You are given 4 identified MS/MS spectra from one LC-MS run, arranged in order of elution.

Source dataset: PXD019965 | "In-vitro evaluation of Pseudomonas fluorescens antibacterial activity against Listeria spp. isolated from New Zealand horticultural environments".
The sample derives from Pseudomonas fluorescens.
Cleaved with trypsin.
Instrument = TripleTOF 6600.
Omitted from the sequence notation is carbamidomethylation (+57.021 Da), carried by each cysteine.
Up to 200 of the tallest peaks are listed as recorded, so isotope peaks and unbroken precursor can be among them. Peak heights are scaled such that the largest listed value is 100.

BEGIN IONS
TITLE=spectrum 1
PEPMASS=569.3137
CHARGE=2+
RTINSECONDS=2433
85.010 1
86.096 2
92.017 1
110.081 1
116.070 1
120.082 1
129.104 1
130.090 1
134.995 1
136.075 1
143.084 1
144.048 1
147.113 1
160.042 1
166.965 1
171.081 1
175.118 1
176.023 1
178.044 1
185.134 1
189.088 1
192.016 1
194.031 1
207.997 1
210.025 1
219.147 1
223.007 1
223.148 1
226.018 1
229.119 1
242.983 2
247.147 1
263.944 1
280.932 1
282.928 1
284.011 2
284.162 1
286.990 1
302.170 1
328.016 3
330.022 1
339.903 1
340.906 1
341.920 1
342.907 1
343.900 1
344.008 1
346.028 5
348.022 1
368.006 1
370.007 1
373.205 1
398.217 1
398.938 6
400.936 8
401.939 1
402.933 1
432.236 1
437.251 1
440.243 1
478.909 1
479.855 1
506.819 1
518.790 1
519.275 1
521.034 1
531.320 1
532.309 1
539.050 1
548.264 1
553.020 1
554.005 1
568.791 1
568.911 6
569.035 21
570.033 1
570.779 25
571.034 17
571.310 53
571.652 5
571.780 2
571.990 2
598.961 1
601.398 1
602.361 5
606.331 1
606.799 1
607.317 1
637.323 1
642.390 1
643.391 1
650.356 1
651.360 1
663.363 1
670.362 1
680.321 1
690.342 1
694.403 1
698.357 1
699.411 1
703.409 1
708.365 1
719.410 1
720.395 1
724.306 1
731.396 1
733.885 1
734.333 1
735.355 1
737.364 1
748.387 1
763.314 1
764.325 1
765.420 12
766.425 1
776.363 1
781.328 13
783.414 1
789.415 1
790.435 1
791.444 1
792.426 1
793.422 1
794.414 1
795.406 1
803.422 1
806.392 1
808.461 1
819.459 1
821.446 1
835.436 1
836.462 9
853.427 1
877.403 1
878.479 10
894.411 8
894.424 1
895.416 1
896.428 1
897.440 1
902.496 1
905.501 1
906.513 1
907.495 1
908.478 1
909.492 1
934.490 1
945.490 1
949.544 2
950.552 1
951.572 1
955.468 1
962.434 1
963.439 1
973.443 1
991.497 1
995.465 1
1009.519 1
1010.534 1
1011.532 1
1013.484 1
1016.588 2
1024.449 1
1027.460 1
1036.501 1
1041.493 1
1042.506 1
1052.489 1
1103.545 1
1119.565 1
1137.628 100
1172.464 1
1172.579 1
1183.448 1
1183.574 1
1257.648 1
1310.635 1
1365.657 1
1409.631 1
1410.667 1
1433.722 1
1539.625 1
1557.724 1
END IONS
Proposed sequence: STLAYAVERK
Reliability: high, 90%
PTMs: none; Formula: C50H84N14O16; Mass error: -5.4 ppm; Bond coverage: 6 of 9
Annotated peaks:
m/z 147.113: y1
m/z 531.320: y4
m/z 602.361: y5
m/z 765.420: y6
m/z 836.462: y7
m/z 949.544: y8
m/z 189.088: b2
m/z 302.170: b3
m/z 373.205: b4
m/z 607.317: b6
m/z 748.387: y6-NH3
m/z 284.162: b3-H2O
m/z 1137.628: p
m/z 86.096: immonium L/I
m/z 136.075: immonium Y
m/z 766.425: y6 isotope
m/z 950.552: y8 isotope

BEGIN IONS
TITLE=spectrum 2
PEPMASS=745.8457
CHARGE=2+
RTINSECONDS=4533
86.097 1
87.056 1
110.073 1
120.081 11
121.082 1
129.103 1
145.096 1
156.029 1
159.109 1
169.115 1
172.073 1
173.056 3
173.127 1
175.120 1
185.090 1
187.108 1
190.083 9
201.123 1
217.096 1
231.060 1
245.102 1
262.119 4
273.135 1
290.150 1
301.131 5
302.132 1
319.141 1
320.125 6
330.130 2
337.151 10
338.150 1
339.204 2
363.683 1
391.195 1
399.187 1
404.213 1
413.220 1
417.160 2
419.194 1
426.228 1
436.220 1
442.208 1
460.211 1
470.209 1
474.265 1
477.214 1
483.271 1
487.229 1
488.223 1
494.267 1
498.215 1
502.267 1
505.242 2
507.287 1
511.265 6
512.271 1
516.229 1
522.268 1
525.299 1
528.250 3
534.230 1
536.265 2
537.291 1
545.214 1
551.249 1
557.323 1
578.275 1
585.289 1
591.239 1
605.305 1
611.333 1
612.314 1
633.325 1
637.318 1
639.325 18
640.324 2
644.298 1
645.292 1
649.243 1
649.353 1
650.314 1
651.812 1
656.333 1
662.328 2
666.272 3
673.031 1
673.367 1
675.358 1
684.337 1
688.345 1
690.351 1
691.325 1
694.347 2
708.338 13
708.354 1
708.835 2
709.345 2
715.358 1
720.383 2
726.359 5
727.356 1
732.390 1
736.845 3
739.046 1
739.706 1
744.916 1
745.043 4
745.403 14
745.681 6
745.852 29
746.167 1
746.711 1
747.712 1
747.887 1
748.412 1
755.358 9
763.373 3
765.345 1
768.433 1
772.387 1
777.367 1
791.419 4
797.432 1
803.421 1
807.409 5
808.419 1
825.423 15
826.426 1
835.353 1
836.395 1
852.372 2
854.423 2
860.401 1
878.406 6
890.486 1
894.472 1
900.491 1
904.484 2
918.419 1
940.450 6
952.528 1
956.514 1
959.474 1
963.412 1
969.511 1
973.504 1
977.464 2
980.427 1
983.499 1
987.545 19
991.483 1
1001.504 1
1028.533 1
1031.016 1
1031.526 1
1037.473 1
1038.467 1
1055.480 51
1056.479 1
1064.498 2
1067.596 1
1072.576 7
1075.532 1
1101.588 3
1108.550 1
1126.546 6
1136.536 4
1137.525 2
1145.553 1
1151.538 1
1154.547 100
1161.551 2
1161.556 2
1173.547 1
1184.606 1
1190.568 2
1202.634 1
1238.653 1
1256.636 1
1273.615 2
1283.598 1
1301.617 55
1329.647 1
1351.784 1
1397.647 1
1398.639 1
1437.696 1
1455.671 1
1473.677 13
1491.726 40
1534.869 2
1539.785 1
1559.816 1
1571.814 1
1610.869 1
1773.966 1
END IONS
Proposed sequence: HYPLQSVDDVFNG
Reliability: very high, 99%
PTMs: none; Formula: C67H95N17O22; Mass error: -4.6 ppm; Bond coverage: 10 of 12
Annotated peaks:
m/z 190.083: y2
m/z 337.151: y3
m/z 436.220: y4
m/z 551.249: y5
m/z 666.272: y6
m/z 765.345: y7
m/z 852.372: y8
m/z 980.427: y9
m/z 1190.568: y11
m/z 301.131: b2
m/z 511.265: b4
m/z 639.325: b5
m/z 726.359: b6
m/z 363.683: b6^2+
m/z 825.423: b7
m/z 413.220: b7^2+
m/z 940.450: b8
m/z 1055.480: b9
m/z 528.250: b9^2+
m/z 1154.547: b10
m/z 1301.617: b11
m/z 708.338: b12^2+
m/z 172.073: y2-H2O
m/z 173.056: y2-NH3
m/z 319.141: y3-H2O
m/z 320.125: y3-NH3
m/z 419.194: y4-NH3
m/z 649.243: y6-NH3
m/z 835.353: y8-NH3
m/z 963.412: y9-NH3
m/z 1173.547: y11-NH3
m/z 708.354: b6-H2O
m/z 807.409: b7-H2O
m/z 404.213: b7-H2O^2+
m/z 1037.473: b9-H2O
m/z 1136.536: b10-H2O
m/z 1137.525: b10-NH3
m/z 1283.598: b11-H2O
m/z 1397.647: b12-H2O
m/z 1398.639: b12-NH3
m/z 273.135: a2
m/z 483.271: a4
m/z 611.333: a5
m/z 797.432: a7
m/z 1126.546: a10
m/z 1273.615: a11
m/z 736.845: p-H2O^2+
m/z 745.852: p^2+
m/z 187.108: SV internal
m/z 231.060: DD internal
m/z 262.119: FN internal
m/z 330.130: VDD internal
m/z 339.204: PLQ internal
m/z 417.160: SVDD internal
m/z 502.267: YPLQ internal
m/z 86.097: immonium L/I
m/z 87.056: immonium N
m/z 110.073: immonium H
m/z 120.081: immonium F
m/z 302.132: b2 isotope
m/z 512.271: b4 isotope
m/z 640.324: b5 isotope
m/z 708.835: b12^2+ isotope
m/z 727.356: b6 isotope
m/z 808.419: b7-H2O isotope
m/z 826.426: b7 isotope
m/z 1038.467: b9-H2O isotope
m/z 1056.479: b9 isotope

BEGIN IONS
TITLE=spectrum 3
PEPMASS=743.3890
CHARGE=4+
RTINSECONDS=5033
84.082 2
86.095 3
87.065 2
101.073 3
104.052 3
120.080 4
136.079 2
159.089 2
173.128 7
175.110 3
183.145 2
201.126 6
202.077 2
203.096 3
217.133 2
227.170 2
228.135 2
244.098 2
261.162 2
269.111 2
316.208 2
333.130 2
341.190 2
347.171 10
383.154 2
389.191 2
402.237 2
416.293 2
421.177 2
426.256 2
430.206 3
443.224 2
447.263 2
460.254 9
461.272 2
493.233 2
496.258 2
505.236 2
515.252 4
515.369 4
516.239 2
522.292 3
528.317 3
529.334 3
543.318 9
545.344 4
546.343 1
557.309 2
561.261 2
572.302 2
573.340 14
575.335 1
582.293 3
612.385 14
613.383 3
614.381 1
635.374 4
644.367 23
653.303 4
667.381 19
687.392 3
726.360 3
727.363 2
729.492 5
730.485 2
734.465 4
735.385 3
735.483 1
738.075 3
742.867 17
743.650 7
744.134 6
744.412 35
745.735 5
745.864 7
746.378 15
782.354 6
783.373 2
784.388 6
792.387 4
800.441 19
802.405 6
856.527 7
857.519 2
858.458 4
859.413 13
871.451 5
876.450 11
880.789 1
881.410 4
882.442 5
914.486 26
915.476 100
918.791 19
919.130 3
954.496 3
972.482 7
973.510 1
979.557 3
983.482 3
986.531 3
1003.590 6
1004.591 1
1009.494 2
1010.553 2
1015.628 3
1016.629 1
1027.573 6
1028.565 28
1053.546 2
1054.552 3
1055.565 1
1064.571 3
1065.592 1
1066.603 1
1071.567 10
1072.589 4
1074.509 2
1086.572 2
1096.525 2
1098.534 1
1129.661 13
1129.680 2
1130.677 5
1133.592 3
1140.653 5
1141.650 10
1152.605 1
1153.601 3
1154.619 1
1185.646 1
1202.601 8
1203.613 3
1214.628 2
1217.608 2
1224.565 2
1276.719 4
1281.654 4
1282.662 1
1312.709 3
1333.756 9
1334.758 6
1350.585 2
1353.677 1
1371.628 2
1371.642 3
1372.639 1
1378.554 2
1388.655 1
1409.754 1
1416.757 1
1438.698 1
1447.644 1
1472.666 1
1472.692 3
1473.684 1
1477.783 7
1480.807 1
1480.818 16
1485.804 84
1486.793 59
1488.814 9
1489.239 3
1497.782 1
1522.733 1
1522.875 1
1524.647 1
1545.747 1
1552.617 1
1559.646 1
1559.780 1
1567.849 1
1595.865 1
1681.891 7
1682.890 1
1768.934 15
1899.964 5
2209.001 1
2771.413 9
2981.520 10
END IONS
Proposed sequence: TVENAKIDTVMSNSFGFGGTNATLVLKR
Reliability: very high, 99%
PTMs: none; Formula: C129H212N36O42S; Mass error: -0.4 ppm; Bond coverage: 16 of 27
Annotated peaks:
m/z 416.293: y3
m/z 515.369: y4
m/z 729.492: y6
m/z 1015.628: y9
m/z 1129.661: y11
m/z 1276.719: y12
m/z 426.256: y12^3+
m/z 1333.756: y13
m/z 667.381: y13^2+
m/z 1480.818: y14
m/z 1567.849: y15
m/z 1681.891: y16
m/z 1768.934: y17
m/z 1899.964: y18
m/z 201.126: b2
m/z 515.252: b5
m/z 871.451: b8
m/z 972.482: b9
m/z 1071.567: b10
m/z 1202.601: b11
m/z 745.864: b14^2+
m/z 528.317: y10-NH3^2+
m/z 876.450: y17-NH3^2+
m/z 954.496: b9-H2O
m/z 1053.546: b10-H2O
m/z 1054.552: b10-NH3
m/z 1472.692: b14-H2O
m/z 173.128: a2
m/z 443.224: ENAK internal
m/z 86.095: immonium L/I
m/z 104.052: immonium M
m/z 120.080: immonium F
m/z 1016.629: y9 isotope
m/z 1203.613: b11 isotope
m/z 1334.758: y13 isotope
m/z 1473.684: b14-H2O isotope
m/z 1682.890: y16 isotope

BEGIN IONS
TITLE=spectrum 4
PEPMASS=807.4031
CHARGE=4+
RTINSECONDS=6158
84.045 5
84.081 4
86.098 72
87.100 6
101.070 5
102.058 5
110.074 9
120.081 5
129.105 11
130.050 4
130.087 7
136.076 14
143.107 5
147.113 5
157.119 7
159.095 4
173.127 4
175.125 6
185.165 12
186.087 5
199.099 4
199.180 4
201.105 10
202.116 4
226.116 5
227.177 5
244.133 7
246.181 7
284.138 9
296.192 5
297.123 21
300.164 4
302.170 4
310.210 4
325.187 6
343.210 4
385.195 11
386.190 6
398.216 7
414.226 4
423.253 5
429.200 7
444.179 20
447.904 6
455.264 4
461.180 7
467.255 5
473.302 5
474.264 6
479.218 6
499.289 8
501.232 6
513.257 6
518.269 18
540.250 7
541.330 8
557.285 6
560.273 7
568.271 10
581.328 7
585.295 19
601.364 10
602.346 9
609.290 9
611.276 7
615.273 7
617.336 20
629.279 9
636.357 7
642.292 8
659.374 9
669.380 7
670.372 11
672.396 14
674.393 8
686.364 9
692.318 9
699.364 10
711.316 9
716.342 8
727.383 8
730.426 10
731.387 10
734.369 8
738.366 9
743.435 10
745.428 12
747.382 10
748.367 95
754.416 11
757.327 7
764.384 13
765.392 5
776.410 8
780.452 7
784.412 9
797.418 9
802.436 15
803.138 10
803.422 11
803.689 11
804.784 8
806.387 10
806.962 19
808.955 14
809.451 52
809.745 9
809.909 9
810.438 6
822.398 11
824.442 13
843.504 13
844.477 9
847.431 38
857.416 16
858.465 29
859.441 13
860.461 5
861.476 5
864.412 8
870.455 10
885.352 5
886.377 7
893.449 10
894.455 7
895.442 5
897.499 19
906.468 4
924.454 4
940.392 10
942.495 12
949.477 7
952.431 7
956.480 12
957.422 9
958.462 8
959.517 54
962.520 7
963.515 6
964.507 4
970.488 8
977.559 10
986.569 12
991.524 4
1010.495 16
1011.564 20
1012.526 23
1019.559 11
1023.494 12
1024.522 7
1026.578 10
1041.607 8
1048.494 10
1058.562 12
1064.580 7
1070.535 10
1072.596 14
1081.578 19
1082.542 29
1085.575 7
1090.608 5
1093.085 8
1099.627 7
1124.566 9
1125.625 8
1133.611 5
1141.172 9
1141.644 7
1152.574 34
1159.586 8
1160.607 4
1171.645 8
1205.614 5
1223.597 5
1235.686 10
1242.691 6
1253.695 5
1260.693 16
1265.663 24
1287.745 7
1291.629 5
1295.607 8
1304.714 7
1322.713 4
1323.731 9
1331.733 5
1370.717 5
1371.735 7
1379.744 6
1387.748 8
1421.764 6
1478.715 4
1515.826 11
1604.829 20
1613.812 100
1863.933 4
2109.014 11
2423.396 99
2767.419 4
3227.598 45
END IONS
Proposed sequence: QGQM(ox)PAQEALQGNDKVHLLAAYVYSLTHQ
Reliability: high, 90%
PTMs: oxidation on M4; Formula: C141H220N40O45S; Mass error: -1.4 ppm; Bond coverage: 14 of 28; Organism: Pseudomonas fluorescens
Annotated peaks:
m/z 284.138: y2
m/z 585.295: y5
m/z 748.367: y6
m/z 847.431: y7
m/z 1010.495: y8
m/z 1152.574: y10
m/z 1265.663: y11
m/z 1515.826: y13
m/z 186.087: b2
m/z 461.180: b4
m/z 629.279: b6
m/z 757.327: b7
m/z 886.377: b8
m/z 957.422: b9
m/z 130.050: y1-NH3
m/z 568.271: y5-NH3
m/z 1070.535: y19-NH3^2+
m/z 297.123: b3-NH3
m/z 611.276: b6-H2O
m/z 940.392: b9-NH3
m/z 101.070: a1
m/z 803.138: p-NH3^4+
m/z 1613.812: p^2+
m/z 302.170: SLT internal
m/z 84.045: immonium E-H2O
m/z 84.081: immonium K-NH3
m/z 86.098: immonium L/I
m/z 110.074: immonium H
m/z 136.076: immonium Y